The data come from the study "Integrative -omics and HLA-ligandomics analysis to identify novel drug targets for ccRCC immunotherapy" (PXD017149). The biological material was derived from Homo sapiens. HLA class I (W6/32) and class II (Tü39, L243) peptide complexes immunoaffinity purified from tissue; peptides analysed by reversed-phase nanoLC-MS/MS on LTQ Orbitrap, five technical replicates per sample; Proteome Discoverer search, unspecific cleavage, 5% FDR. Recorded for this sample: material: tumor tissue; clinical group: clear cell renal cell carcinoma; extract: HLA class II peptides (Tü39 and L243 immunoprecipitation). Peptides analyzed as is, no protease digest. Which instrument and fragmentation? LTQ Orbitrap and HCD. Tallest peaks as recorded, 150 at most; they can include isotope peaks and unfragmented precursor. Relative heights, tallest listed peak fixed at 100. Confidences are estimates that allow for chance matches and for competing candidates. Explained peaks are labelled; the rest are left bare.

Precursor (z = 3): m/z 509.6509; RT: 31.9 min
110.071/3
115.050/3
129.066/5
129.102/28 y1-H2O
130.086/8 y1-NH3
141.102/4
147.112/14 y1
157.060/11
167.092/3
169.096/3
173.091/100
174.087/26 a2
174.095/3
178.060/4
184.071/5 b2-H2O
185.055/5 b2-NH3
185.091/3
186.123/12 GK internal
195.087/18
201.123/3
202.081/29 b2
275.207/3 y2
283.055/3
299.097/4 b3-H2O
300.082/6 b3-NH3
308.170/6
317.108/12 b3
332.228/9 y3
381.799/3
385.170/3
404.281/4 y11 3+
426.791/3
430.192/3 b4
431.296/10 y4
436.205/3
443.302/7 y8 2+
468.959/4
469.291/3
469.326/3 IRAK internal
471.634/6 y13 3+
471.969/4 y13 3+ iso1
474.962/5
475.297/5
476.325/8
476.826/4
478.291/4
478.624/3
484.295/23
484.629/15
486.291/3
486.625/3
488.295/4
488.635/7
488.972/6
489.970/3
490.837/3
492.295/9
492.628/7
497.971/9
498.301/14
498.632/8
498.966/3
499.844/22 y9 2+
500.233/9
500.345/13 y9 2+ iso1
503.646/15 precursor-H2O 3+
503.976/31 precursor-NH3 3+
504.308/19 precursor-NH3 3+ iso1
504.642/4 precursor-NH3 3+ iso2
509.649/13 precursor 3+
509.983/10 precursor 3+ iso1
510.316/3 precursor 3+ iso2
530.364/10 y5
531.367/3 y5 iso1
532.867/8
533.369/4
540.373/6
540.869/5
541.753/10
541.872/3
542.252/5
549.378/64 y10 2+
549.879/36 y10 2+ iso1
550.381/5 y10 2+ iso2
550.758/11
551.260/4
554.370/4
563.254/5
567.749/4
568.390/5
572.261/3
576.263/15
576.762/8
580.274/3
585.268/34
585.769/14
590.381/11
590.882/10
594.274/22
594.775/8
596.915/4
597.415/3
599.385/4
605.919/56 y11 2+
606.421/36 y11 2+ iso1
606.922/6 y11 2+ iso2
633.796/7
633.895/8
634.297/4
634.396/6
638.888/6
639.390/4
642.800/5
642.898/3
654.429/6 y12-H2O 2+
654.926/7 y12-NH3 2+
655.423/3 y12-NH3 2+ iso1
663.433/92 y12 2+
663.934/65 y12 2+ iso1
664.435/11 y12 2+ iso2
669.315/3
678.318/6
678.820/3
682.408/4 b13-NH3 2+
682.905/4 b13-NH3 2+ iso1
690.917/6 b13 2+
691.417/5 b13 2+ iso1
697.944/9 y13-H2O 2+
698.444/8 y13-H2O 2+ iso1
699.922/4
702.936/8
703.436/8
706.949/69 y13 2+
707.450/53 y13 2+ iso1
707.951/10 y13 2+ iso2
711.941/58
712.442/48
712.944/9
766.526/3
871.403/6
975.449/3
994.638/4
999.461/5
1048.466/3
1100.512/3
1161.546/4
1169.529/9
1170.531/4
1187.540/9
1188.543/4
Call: NSDIVIRAKVVGKK (almost certain)
Modified residues: none; Monoisotopic mass: 1525.9304 Da; Matched intensity: 53%; Protein: Metalloproteinase inhibitor 3 (TIMP3, P35625); Order taken from the database: R7-K9
Likely co-fragmented peptide: GHLYREDQTSPAPG, charge 3, m/z 509.91; its peaks: 173.091 = y2; 195.087 = b2; 308.170 = b3; 871.403 = b7; 999.461 = b8; 1100.512 = b9; 1187.540 = b10